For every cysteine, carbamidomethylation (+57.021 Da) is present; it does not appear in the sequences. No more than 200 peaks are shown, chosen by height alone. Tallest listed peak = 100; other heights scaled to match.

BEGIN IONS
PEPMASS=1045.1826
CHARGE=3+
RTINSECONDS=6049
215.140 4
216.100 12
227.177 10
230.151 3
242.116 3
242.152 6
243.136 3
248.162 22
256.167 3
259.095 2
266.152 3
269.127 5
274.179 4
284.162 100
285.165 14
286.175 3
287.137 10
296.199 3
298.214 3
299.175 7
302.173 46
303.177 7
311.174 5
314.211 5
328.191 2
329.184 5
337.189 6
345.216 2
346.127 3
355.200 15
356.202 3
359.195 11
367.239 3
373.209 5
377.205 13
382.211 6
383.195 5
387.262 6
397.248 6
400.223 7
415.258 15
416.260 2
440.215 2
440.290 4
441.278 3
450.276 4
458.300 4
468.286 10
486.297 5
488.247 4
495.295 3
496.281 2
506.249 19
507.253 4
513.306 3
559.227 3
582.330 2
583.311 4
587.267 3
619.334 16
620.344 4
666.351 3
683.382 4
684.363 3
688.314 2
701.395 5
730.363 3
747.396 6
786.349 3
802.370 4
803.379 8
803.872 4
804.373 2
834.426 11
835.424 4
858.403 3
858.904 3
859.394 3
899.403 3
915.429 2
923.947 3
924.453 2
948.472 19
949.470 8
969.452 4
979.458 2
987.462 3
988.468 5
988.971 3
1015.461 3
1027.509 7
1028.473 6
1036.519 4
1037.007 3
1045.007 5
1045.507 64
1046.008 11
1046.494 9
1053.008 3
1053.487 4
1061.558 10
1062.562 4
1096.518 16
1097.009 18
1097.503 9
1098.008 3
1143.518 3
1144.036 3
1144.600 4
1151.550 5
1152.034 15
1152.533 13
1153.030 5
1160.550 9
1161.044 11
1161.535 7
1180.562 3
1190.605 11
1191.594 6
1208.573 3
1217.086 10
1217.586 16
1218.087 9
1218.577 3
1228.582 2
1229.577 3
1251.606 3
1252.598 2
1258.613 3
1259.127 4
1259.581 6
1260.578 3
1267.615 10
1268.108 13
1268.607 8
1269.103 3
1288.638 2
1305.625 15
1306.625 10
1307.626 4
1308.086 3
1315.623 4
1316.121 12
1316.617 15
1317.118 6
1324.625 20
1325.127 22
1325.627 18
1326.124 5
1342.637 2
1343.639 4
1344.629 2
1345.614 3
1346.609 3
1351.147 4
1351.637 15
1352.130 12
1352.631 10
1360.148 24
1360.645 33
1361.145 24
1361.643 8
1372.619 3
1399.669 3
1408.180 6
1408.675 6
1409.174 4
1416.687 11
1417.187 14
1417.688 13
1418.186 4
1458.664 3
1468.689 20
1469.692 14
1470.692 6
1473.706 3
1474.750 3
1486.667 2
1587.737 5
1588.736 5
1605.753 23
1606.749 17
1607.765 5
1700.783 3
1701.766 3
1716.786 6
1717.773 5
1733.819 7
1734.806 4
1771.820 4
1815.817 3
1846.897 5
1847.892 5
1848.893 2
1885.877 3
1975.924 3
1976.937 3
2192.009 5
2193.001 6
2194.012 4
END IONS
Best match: TSILANTLQSEELQHYDEINSQLEETK (confidence 99%)
Mods: none
Elemental formula: C133H213N35O52
Monoisotopic mass: 3132.5099 Da
Intensity explained: 77%
Cleavages seen: 23 of 26
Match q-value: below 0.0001
Taxon: Bombyx mori
Peak identities:
- internal-TL, 215.140
- internal-NT, 216.100
- internal-IL, 227.177
- y2-18, 230.151
- internal-LQ, 242.152
- internal-EL, 243.136
- y2, 248.162
- internal-EE, 259.095
- internal-ANT-18, 269.127
- a3, 274.179
- b3-18, 284.162
- b3-18 isotope, 285.165
- internal-ANT, 287.137
- internal-SIL-18, 296.199
- internal-ILA, 298.214
- internal-LAN, 299.175
- b3, 302.173
- b3 isotope, 303.177
- internal-NTL-18, 311.174
- internal-SIL, 314.211
- internal-NTL, 329.184
- internal-SEE, 346.127
- y3-18, 359.195
- y3, 377.205
- a4, 387.262
- b4-18, 397.248
- internal-LANT, 400.223
- b4, 415.258
- b4 isotope, 416.260
- a5, 458.300
- b5-18, 468.286
- b5, 486.297
- y4-18, 488.247
- y4, 506.249
- y4 isotope, 507.253
- b6-18, 582.330
- b6-17, 583.311
- y5, 619.334
- y5 isotope, 620.344
- b7-18, 683.382
- b7-17, 684.363
- b7, 701.395
- y6-17, 730.363
- y6, 747.396
- y13^2, 803.379
- y7, 834.426
- y7 isotope, 835.424
- y14-18^2, 858.403
- y14-18^2 isotope, 858.904
- y15-17^2, 915.429
- y15^2, 923.947
- y15^2 isotope, 924.453
- y8, 948.472
- y8 isotope, 949.470
- y16-18^2, 979.458
- y16^2, 988.468
- y16^2 isotope, 988.971
- b18-17^2, 1028.473
- b18^2, 1037.007
- y17^2, 1053.008
- y9, 1061.558
- y9 isotope, 1062.562
- y18^2, 1096.518
- y19-18^2, 1151.550
- y19-17^2, 1152.034
- y19-17^2 isotope, 1152.533
- y19-17^2 2nd isotope, 1153.030
- y19^2, 1160.550
- y19^2 isotope, 1161.044
- y19^2 2nd isotope, 1161.535
- y10, 1190.605
- y20-17^2, 1208.573
- y20^2, 1217.086
- y20^2 isotope, 1217.586
- y20^2 2nd isotope, 1218.087
- y21-18^2, 1258.613
- y21^2, 1267.615
- y21^2 isotope, 1268.108
- y21^2 2nd isotope, 1268.607
- y21^2 3rd isotope, 1269.103
- y11, 1305.625
- y11 isotope, 1306.625
- y11 2nd isotope, 1307.626
- y22-18^2, 1315.623
- y22-17^2, 1316.121
- y22-17^2 isotope, 1316.617
- y22-17^2 2nd isotope, 1317.118
- y22^2, 1324.625
- y22^2 isotope, 1325.127
- y22^2 2nd isotope, 1325.627
- y22^2 3rd isotope, 1326.124
- y23-18^2, 1351.147
- y23-17^2, 1351.637
- y23-17^2 isotope, 1352.130
- y23-17^2 2nd isotope, 1352.631
- y23^2, 1360.148
- y23^2 isotope, 1360.645
- y23^2 2nd isotope, 1361.145
- y23^2 3rd isotope, 1361.643
- y24-17^2, 1408.180
- y24-17^2 isotope, 1408.675
- y24-17^2 2nd isotope, 1409.174
- y24^2, 1416.687
- y24^2 isotope, 1417.187
- y24^2 2nd isotope, 1417.688
- y24^2 3rd isotope, 1418.186
- y12, 1468.689
- y12 isotope, 1469.692
- y12 2nd isotope, 1470.692
- y13-18, 1587.737
- y13-18 isotope, 1588.736
- y13, 1605.753
- y13 isotope, 1606.749
- y13 2nd isotope, 1607.765
- y14-17, 1716.786
- y14, 1733.819
- y15, 1846.897
- y15 isotope, 1847.892
- y15 2nd isotope, 1848.893
- y16, 1975.924
- y16 isotope, 1976.937
- y18, 2192.009
- y18 isotope, 2193.001
- y18 2nd isotope, 2194.012

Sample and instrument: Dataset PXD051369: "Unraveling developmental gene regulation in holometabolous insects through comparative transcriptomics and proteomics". The sample was sourced from Bombyx mori. Recorded for this sample: material: whole animal; time: egg, freshly laid (white); stage: egg. The peptides result from digestion with trypsin. Which instrument and fragmentation? Orbitrap Exploris 480 and HCD.